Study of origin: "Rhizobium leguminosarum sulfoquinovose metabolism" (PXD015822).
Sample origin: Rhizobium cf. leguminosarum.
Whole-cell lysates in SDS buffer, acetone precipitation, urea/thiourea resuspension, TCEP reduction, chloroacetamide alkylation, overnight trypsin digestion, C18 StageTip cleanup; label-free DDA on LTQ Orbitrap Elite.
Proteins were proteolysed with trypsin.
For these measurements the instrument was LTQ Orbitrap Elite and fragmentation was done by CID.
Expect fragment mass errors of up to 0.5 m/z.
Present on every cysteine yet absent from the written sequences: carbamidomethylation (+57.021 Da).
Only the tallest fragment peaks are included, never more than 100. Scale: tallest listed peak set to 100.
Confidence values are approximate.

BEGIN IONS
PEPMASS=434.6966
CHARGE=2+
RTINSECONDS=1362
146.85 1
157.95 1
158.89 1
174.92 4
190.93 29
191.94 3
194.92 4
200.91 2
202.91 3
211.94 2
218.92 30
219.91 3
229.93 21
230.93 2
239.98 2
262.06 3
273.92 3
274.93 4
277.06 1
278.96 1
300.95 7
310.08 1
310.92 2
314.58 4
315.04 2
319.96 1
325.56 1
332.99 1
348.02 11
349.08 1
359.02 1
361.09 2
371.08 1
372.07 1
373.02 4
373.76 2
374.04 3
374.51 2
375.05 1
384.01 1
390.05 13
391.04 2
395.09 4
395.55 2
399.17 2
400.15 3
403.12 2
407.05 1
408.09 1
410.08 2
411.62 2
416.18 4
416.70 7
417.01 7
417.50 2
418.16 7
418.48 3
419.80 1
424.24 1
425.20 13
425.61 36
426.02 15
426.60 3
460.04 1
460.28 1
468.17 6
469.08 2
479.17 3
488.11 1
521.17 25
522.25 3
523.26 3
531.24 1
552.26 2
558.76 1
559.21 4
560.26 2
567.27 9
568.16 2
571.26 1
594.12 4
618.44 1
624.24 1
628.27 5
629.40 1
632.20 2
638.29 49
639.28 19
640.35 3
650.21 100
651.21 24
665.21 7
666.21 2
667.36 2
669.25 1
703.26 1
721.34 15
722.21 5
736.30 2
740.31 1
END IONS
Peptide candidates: {"FAEMN(+0.98)GAK": "99%"}
Mods: deamidation on N5 | Elemental formula: C37H57N9O13S | Precursor mass error: -1.2 ppm
Identified fragments: y6 = 650.21; parent-H2O 2+ = 425.61; b2 = 218.92; a2 = 190.93; y5 = 521.17; b6 = 651.21; y7 = 721.34; y4 = 390.05; b3 = 348.02; b7 = 722.21; b5 = 594.12; y5 iso1 = 522.25; b4 = 479.17; y6-H2O = 632.20; y4 iso1 = 391.04